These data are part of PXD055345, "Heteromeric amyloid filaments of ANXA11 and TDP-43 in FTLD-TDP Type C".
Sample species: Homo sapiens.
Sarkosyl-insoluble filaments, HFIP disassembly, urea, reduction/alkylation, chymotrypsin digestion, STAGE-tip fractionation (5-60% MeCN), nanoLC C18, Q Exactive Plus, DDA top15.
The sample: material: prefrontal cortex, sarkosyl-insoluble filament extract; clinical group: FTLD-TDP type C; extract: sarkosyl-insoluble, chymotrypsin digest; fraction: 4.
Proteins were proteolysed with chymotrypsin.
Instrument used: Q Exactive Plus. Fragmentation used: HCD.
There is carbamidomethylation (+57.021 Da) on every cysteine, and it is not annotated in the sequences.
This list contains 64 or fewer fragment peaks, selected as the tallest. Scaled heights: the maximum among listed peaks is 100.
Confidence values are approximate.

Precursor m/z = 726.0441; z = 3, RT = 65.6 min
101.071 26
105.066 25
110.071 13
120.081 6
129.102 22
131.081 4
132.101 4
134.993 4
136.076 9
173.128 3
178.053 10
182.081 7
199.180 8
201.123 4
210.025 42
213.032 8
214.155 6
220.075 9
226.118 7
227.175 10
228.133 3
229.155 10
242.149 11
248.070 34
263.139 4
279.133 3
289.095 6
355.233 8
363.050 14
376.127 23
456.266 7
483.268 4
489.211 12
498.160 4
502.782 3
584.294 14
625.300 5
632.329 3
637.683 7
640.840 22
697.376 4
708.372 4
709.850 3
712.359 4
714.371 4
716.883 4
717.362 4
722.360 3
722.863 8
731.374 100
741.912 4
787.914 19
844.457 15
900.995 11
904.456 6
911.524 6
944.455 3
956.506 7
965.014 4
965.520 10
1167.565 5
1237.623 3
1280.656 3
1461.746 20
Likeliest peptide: SCQIIIPQNQVNRKSDIY
Probability correct: 0.90
Not ruled out: none found
Elemental formula: C93H154N28O30S; Calculated monoisotopic mass: 2175.1106 Da; Error: -0.1 ppm; Cleavages seen: 6 of 17; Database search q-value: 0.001; Peptide ends: one end was not made by the enzyme; Residues whose order the peaks leave open: S1-C2, P7-I17
Annotation:
101.071 26 Q immonium
105.066 25 ?
110.071 13 ?
120.081 6 ?
129.102 22 ?
131.081 4 ?
132.101 4 ?
134.993 4 ?
136.076 9 Y immonium
173.128 3 ?
178.053 10 ?
182.081 7 y1
199.180 8 int. II-CO
201.123 4 ?
210.025 42 ?
213.032 8 ?
214.155 6 int. QI-CO
220.075 9 a2
226.118 7 int. PQ
227.175 10 int. II
228.133 3 int. QV
229.155 10 ?
242.149 11 int. QI
248.070 34 b2
263.139 4 ?
279.133 3 ?
289.095 6 int. CQ
355.233 8 int. QII
363.050 14 ?
376.127 23 b3
456.266 7 ?
483.268 4 ?
489.211 12 b4
498.160 4 ?
502.782 3 ?
584.294 14 ?
625.300 5 ?
632.329 3 ?
637.683 7 ?
640.840 22 ?
697.376 4 ?
708.372 4 ?
709.850 3 ?
712.359 4 ?
714.371 4 ?
716.883 4 ?
717.362 4 ?
722.360 3 y12-H2O 2+
722.863 8 y12-NH3 2+
731.374 100 y12 2+
741.912 4 ?
787.914 19 y13 2+
844.457 15 y14 2+
900.995 11 y15 2+
904.456 6 ?
911.524 6 ?
944.455 3 ?
956.506 7 y16-NH3 2+
965.014 4 ?
965.520 10 ?
1167.565 5 ?
1237.623 3 ?
1280.656 3 ?
1461.746 20 y12